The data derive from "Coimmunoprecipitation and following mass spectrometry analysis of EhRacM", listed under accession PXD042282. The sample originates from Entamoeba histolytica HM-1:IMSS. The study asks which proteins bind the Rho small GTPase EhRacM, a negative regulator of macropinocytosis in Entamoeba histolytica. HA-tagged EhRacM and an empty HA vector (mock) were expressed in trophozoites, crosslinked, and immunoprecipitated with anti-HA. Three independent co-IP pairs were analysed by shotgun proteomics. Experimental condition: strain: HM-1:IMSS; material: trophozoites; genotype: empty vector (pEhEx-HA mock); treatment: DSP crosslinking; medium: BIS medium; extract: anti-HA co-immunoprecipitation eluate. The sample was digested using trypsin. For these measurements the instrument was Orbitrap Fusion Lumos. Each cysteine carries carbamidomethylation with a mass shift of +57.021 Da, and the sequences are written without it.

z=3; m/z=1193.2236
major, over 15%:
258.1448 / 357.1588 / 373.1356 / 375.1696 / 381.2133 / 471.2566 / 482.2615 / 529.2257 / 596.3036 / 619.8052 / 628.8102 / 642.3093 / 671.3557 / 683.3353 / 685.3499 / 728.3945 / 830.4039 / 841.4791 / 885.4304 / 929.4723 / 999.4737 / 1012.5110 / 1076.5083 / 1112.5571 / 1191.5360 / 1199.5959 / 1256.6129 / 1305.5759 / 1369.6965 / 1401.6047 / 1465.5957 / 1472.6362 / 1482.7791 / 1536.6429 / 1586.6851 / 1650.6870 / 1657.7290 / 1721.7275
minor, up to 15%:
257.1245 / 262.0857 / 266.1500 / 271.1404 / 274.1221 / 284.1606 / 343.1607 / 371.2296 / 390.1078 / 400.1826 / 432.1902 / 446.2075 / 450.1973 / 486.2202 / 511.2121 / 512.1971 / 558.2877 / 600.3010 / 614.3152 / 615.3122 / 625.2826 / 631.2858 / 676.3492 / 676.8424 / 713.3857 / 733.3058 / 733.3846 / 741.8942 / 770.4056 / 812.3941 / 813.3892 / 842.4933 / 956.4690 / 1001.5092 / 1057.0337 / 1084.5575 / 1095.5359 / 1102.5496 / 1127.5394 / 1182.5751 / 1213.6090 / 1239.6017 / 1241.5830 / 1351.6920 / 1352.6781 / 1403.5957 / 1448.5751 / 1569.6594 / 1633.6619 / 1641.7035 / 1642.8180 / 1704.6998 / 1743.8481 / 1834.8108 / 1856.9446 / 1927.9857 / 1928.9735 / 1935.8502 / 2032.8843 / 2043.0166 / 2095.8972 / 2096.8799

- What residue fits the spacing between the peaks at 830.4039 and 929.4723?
  Measured gap 99.0684 versus residue mass 99.0684: a match to valine (V).

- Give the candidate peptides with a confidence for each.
  GVNEEIKDNISGLLCTLANACNDM(+15.99)VFSNTFSK
Estimated confidence: confident, 99%

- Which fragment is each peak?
  381.2133 = y3; 482.2615 = y4; 596.3036 = y5; 683.3353 = y6; 830.4039 = y7; 929.4723 = y8; 1076.5083 = y9; 1191.5360 = y10; 1305.5759 = y11; 1465.5957 = y12; 733.3058 = y12^2; 1536.6429 = y13; 1650.6870 = y14; 1721.7275 = y15; 1834.8108 = y16; 1935.8502 = y17; 2095.8972 = y18; 271.1404 = b3; 400.1826 = b4; 529.2257 = b5; 642.3093 = b6; 770.4056 = b7; 885.4304 = b8; 999.4737 = b9; 1112.5571 = b10; 1199.5959 = b11; 600.3010 = b11^2; 1256.6129 = b12; 628.8102 = b12^2; 1369.6965 = b13; 685.3499 = b13^2; 1482.7791 = b14; 741.8942 = b14^2; 1642.8180 = b15; 1743.8481 = b16; 1856.9446 = b17; 1927.9857 = b18; 1057.0337 = b20^2; 812.3941 = y7-H2O; 1127.5394 = y10-CH4SO; 1241.5830 = y11-CH4SO; 1401.6047 = y12-CH4SO; 1448.5751 = y12-NH3; 1586.6851 = y14-CH4SO; 1633.6619 = y14-NH3; 1657.7290 = y15-CH4SO; 1704.6998 = y15-NH3; 511.2121 = b5-H2O; 512.1971 = b5-NH3; 625.2826 = b6-NH3; 1095.5359 = b10-NH3; 619.8052 = b12-H2O^2; 1351.6920 = b13-H2O; 1352.6781 = b13-NH3; 676.3492 = b13-H2O^2; 676.8424 = b13-NH3^2; 733.3846 = b14-NH3^2; 1012.5110 = b19-H2O^2; 614.3152 = a6; 1084.5575 = a10; 257.1245 = int. ANA; 258.1448 = int. ISG; 262.0857 = int. CT; 274.1221 = int. LC; 343.1607 = int. VNE; 357.1588 = int. LCT-H2O; 371.2296 = int. EIK; 373.1356 = int. NEE; 375.1696 = int. LCT; 390.1078 = int. CND; 446.2075 = int. CTLA; 450.1973 = int. FSNT; 471.2566 = int. IKDN; 486.2202 = int. NEEI; 1928.9735 = b18 13C

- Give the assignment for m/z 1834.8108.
  m/z 1834.8108 is due to y16, that is, the last 16 residues (LANACNDMVFSNTFSK), charge 1+.